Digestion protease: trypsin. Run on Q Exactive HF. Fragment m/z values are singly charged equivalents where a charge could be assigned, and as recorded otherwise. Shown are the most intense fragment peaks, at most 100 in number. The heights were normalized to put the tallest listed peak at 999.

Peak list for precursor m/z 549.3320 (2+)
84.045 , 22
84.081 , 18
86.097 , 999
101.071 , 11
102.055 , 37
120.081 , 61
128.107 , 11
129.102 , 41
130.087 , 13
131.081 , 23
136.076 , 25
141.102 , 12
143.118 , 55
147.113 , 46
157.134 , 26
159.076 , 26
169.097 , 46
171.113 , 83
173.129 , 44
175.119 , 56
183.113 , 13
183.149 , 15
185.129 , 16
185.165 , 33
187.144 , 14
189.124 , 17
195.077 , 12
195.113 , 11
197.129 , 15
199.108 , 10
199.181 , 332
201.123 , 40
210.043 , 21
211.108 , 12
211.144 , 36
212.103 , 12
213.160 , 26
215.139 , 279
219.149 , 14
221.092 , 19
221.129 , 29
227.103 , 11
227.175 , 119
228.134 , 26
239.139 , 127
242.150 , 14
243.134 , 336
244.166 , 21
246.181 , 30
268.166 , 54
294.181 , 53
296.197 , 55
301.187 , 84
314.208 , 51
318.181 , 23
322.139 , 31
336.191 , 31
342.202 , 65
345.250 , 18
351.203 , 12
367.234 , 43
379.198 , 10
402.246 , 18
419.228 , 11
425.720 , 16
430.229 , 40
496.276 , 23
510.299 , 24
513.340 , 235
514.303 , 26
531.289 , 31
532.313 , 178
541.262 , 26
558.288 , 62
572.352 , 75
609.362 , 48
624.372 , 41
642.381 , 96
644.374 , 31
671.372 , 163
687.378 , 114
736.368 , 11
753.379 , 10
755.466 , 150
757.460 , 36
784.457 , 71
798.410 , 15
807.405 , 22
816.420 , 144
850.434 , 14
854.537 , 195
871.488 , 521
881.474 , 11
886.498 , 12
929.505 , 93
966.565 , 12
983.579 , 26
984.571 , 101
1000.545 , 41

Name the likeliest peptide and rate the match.
ILSIIQEGPK - 99%

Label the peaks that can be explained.
84.045 immonium E-H2O; 84.081 immonium K-NH3; 86.097 immonium L/I; 101.071 immonium Q; 102.055 immonium E; 129.102 y1-H2O; 130.087 y1-NH3; 147.113 y1; 173.129 int LS-CO; 183.113 int LS-H2O; 199.181 a2; 201.123 int LS; 227.175 b2; 242.150 int IQ; 244.166 y2; 296.197 b3-H2O; 301.187 y3; 314.208 b3; 336.191 y6 2+; 430.229 y4; 541.262 y5-NH3; 558.288 y5; 671.372 y6; 784.457 y7; 871.488 y8; 966.565 y9-H2O; 984.571 y9

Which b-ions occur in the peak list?
b2 and b3.

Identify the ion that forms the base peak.
Assignment for m/z 86.097: immonium L/I, i.e. the immonium ion of leucine or isoleucine.

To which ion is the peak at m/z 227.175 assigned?
The ion observed at m/z 227.175 is b2. It represents the first 2 residues (IL), charge 1+.